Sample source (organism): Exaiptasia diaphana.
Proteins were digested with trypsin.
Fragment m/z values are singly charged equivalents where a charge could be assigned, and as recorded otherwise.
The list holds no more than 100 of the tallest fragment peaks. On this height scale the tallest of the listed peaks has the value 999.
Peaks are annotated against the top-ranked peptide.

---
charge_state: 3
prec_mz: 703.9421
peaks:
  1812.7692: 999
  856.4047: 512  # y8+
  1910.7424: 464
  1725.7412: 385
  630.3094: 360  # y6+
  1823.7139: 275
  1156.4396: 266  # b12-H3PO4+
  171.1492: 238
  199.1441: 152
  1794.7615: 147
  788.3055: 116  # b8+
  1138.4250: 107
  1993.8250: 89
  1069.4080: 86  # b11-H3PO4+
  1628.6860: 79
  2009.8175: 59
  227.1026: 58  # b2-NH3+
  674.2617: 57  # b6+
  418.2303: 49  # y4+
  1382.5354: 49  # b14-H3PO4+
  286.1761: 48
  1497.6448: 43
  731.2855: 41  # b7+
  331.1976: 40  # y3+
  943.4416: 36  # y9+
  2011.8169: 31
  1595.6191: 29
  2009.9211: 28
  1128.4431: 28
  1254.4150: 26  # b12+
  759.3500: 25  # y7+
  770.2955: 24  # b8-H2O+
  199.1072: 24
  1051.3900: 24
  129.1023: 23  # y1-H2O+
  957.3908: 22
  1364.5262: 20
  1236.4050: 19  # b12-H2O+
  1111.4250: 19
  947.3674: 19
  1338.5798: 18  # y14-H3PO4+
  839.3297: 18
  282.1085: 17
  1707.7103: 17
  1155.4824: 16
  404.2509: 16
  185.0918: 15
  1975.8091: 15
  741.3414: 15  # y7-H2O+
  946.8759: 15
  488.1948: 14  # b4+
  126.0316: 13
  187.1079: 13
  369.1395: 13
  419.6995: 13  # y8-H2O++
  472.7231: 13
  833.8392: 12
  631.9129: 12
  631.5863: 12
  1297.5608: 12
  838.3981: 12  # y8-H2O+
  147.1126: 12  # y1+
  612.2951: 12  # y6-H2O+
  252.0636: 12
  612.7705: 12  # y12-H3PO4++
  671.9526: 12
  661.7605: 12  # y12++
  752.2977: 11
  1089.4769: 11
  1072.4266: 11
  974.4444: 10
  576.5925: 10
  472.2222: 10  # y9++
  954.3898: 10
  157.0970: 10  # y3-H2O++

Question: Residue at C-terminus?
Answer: Lysine, written K.

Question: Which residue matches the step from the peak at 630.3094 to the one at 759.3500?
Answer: Taking the difference yields 129.0406, in agreement with glutamate (E), residue mass 129.0426.

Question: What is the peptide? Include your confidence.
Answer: KDEDGEGGPS(+79.97)DSPEPDSPSK
Certainty: 95%

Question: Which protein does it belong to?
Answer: Class II aldolase/adducin N-terminal domain-containing protein (A0A913WXE9), residues 562 to 581.

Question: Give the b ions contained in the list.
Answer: b4, b6, b7, b8 and b12.

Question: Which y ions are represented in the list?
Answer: y1, y3, y4, y6, y7, y8, y9 and y12.

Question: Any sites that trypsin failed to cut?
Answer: Total missed: 1 (after K1).